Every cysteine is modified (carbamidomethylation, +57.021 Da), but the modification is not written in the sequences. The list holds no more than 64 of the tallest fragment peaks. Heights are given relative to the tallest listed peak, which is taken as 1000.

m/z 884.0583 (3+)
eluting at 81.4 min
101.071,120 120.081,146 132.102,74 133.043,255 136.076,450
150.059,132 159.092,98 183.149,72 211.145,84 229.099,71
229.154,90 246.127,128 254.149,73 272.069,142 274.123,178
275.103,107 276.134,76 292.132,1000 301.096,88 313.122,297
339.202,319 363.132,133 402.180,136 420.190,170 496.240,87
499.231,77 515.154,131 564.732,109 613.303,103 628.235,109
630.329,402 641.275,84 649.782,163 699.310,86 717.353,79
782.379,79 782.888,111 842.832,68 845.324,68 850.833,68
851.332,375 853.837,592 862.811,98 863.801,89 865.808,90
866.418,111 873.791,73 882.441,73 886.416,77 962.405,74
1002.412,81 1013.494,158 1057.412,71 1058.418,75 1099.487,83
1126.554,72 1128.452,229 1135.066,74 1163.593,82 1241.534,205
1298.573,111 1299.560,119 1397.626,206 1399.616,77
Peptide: GWDAHTTCQALGVCGTMSSPLQCI
Chance of being right: 0.90
Modified residues: only the fixed ones | Monoisotopic mass: 2649.1444 Da | Mass error: +3.3 ppm | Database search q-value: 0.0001 | Species: Homo sapiens | Order taken from the database: G1-Q9, C14-S18, P20-L21
Peak assignments: imm(Q) at 101.071, y1 at 132.102, imm(C(cam)) at 133.043, imm(W) at 159.092, y2-H2O at 274.123, y2 at 292.132, internal PLQ at 339.202, internal TTC at 363.132, y3-H2O at 402.180, y3 at 420.190, internal PLQC at 499.231, b10++ at 564.732, y5-NH3 at 613.303, y5 at 630.329, b12-NH3++ at 641.275, b12++ at 649.782, b13++ at 699.310, y6 at 717.353, b19-NH3++ at 1002.412, b9 at 1057.412, b9 isotope at 1058.418, b10 at 1128.452, b11 at 1241.534, b12 at 1298.573, b13 at 1397.626

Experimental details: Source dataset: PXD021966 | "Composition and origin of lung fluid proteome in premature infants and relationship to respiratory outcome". Organism of origin: Homo sapiens. Global proteomics of tracheal aspirate and plasma from intubated extremely premature infants with lung injury, to find the composition and origin of lung fluid proteins and candidate biomarkers of later respiratory outcome. This deposit contains tracheal aspirate and plasma runs from different infants. Experimental condition: material: tracheal aspirate; clinical group: intubated premature infant with lung injury. Peptides were generated by digestion with trypsin. Acquired on Q Exactive with HCD.